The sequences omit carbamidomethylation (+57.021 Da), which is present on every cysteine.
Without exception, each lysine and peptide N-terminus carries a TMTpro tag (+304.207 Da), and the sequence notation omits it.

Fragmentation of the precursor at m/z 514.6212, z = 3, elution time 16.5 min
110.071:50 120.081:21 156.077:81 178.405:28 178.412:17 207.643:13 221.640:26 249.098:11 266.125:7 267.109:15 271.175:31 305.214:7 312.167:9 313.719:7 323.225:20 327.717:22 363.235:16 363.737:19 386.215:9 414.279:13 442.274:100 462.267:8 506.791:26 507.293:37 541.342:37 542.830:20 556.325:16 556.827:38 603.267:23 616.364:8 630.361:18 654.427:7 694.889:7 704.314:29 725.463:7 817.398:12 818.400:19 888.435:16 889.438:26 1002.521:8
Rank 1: HVLALTGCGPGR [very strong, 99%]
Modified residues: only the fixed ones; Theoretical neutral mass: 1540.8469 Da; Error: -3.3 ppm; Matched intensity: 47%; Bond coverage: 7 of 11; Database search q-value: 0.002; From protein: Protein HGH1 homolog (HGH1, Q9BTY7); Residues: 44-55; Organism: Homo sapiens; Order not shown by the fragments: G7-C8, G9-R12
Peak identities:
110.071 50 immonium H
120.081 21 none
156.077 81 none
178.405 28 none
178.412 17 none
207.643 13 none
221.640 26 b1++
249.098 11 none
266.125 7 none
267.109 15 none
271.175 31 b2++
305.214 7 cleaved tag
312.167 9 y3-NH3
313.719 7 none
323.225 20 none
327.717 22 b3++
363.235 16 b4++
363.737 19 none
386.215 9 y4
414.279 13 a1
442.274 100 b1
462.267 8 none
506.791 26 none
507.293 37 none
541.342 37 b2
542.830 20 none
556.325 16 none
556.827 38 none
603.267 23 y6
616.364 8 none
630.361 18 none
654.427 7 b3
694.889 7 none
704.314 29 y7
725.463 7 b4
817.398 12 y8
818.400 19 none
888.435 16 y9
889.438 26 none
1002.521 8 none

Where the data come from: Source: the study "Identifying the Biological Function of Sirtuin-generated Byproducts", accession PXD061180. Sample organism: Homo sapiens. The sample: strain: HCT116; material: cell lysate; extract: soluble fraction after 48-58 °C heat gradient; multiplexed treatments: water control, O-acetyl-ADP-ribose, ADP-ribose, nicotinamide, NAD, AMP (1 mM each). Digestion was done with trypsin. Fragment spectra were generated by HCD and measured on Orbitrap Fusion Lumos.